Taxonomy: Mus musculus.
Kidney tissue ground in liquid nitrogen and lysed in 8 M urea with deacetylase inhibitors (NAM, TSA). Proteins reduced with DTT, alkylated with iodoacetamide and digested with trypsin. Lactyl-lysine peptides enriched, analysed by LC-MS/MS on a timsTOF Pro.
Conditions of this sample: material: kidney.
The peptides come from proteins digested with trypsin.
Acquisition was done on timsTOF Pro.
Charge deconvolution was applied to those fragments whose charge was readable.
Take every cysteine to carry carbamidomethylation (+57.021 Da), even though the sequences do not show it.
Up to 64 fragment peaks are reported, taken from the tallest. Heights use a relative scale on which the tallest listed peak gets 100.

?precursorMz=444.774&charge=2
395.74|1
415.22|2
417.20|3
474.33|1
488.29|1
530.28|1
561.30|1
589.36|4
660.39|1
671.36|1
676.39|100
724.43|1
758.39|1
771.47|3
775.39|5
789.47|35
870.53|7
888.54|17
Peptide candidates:
1. VLSDK[+86.0368]LK | 0.75
2. VLSDKLK[+86.0368] | 0.10
Protein match: Tropomyosin alpha-1 chain (Tpm1, P58771)
Protein positions: 227-233
Species: Mus musculus
Measured neutral mass: 887.533 Da
Labelled peaks (top candidate):
ion	m/z
b4	415.22
internal SDK[+86.0368]	417.20
y3	474.33
internal LSDK[+86.0368]	530.28
y4	589.36
y5	676.39
b6-H2O	724.43
y6-H2O	771.47
y6	789.47
parent	888.54